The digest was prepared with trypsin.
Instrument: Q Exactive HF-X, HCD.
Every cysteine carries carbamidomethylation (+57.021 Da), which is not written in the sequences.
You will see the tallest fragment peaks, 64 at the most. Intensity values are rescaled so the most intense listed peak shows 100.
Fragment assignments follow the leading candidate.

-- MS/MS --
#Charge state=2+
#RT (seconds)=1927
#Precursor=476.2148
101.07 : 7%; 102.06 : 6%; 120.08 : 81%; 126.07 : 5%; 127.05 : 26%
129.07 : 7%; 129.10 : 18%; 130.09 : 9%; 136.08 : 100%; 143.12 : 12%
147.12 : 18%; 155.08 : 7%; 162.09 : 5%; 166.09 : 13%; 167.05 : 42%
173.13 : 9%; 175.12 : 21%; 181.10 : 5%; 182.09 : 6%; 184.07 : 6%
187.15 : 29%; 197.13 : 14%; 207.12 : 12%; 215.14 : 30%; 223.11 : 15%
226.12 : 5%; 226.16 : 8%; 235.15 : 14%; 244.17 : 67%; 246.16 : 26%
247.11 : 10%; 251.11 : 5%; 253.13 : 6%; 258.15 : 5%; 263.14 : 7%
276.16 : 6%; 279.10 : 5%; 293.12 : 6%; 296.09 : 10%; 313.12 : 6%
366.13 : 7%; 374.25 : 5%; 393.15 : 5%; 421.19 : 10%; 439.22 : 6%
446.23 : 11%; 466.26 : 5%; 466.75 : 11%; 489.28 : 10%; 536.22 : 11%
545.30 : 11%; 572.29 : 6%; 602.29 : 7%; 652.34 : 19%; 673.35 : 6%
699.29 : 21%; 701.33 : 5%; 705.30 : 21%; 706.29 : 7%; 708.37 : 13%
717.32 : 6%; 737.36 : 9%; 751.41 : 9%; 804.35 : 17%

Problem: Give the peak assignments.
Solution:
ion	m/z
Imm-E	102.06
Imm-F	120.08
y1-H2O	129.10
y1-NH3	130.09
Imm-Y	136.08
y1	147.12
a2	207.12
y2-H2O	258.15
y2	276.16
internal SDY	366.13
y3	439.22
y4	602.29
y5	717.32
y6	804.35

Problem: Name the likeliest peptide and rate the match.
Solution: FSDYYEK (0.99)

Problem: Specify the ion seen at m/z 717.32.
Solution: Identity of m/z 717.32: y5 - the last 5 residues (DYYEK), charge 1+.

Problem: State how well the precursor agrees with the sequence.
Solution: The deviation from the calculated m/z of 476.2084 is +13.5 ppm.

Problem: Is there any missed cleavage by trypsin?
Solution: None present.

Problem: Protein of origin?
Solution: Acetylxylan esterase (CKN69_11020, A0A7Z8CXT3, Carnobacterium divergens), residues 128 to 134.